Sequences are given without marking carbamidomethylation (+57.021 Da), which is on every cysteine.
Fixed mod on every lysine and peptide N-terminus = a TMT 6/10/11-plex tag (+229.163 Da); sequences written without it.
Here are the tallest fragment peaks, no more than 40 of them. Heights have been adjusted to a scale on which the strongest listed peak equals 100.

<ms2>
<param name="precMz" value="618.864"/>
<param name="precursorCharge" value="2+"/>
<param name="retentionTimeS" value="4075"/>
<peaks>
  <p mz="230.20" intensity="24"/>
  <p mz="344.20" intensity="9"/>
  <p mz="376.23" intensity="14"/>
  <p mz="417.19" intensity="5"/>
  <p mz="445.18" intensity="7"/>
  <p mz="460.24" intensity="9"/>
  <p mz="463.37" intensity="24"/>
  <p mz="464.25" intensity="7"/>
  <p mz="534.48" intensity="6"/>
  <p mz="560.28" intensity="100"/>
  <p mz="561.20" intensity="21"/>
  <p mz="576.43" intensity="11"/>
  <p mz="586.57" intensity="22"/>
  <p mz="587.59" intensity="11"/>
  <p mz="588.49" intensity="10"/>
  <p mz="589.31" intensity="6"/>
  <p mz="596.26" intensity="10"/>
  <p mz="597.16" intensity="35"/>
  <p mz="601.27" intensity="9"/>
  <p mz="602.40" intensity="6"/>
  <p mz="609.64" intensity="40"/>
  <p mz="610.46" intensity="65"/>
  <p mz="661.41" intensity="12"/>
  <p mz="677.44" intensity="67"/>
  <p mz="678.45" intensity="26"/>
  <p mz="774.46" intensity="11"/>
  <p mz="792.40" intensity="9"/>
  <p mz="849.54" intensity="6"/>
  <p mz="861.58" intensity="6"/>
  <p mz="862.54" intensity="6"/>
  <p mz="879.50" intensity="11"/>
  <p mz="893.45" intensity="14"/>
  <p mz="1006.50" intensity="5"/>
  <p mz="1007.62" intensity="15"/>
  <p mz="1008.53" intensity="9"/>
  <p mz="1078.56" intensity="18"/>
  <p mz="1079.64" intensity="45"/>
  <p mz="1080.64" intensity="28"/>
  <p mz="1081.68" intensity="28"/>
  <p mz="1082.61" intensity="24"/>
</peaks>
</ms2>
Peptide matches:
- NTDTLSK: 0.99
Mods: only the fixed ones | Matched intensity: 49% | Bonds covered: 6 of 6 | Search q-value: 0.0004 | Precursor neutral mass: 1235.713 Da | Residues the ladder does not order: none
Matched peaks: y1 376.23, y2 463.37, y3 576.43, y4 677.44, y5 792.40, y6 893.45, b1 344.20, b2 445.18, b3 560.28, b4 661.41, b5 774.46, b6 861.58, a2 417.19, prec-H2O(2+) 609.64, y2 M+1 464.25, b3 M+1 561.20, y4 M+1 678.45

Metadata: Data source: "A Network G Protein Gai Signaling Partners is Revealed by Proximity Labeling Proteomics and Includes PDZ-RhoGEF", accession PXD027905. The sample analysed here came from Homo sapiens. The peptides result from digestion with trypsin. How were the spectra acquired? On Orbitrap Fusion, using CID. Fragment tolerance: 0.5 m/z.